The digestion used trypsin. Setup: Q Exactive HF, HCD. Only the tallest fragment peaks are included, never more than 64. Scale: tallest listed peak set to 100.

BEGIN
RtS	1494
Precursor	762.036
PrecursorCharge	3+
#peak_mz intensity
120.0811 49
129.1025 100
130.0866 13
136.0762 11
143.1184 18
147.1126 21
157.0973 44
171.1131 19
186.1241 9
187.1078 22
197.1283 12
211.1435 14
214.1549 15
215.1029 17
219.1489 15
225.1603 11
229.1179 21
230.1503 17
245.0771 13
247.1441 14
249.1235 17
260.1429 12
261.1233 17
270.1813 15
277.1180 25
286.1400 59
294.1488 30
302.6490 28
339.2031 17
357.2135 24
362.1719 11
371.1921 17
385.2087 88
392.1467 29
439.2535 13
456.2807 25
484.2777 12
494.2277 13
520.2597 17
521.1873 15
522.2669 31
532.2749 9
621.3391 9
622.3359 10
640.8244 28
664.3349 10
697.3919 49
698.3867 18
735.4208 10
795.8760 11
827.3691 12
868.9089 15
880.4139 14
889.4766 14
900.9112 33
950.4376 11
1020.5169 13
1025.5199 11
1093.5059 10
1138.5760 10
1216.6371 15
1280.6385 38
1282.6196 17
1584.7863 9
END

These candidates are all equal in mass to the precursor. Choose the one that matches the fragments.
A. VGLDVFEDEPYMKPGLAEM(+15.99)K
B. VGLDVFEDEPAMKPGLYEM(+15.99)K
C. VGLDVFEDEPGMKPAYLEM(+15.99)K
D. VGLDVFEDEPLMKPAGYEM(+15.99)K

Pick A, VGLDVFEDEPYMKPGLAEM(+15.99)K. Matches among the b and y ions: 15 for A, 11 for B, 11 for C and 11 for D.

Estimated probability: 0.99
Identified fragments:
imm. F	120.0811
a2	129.1025
y1-NH3	130.0866
imm. Y	136.0762
int. GL-CO	143.1184
y1	147.1126
b2	157.0973
int. GL	171.1131
int. DV-CO	187.1078
int. DV	215.1029
int. VF-CO	219.1489
int. LD	229.1179
y2-CH4SO	230.1503
int. ED	245.0771
int. VF	247.1441
int. MK	260.1429
int. PY	261.1233
b3	270.1813
y2-NH3	277.1180
int. GLD	286.1400
y2	294.1488
int. PGLA	339.2031
a4	357.2135
int. DVF	362.1719
int. GLAE	371.1921
b4	385.2087
int. FED	392.1467
a5	456.2807
b5	484.2777
y4	494.2277
int. PYMK	520.2597
int. FEDE	521.1873
y11 2+	640.8244
y6	664.3349
y7-CH4SO	697.3919
y14 2+	827.3691
y15-CH4SO 2+	868.9089
y8	889.4766
y15 2+	900.9112
y16 2+	950.4376
y9	1020.5169
y11-CH4SO	1216.6371
y11	1280.6385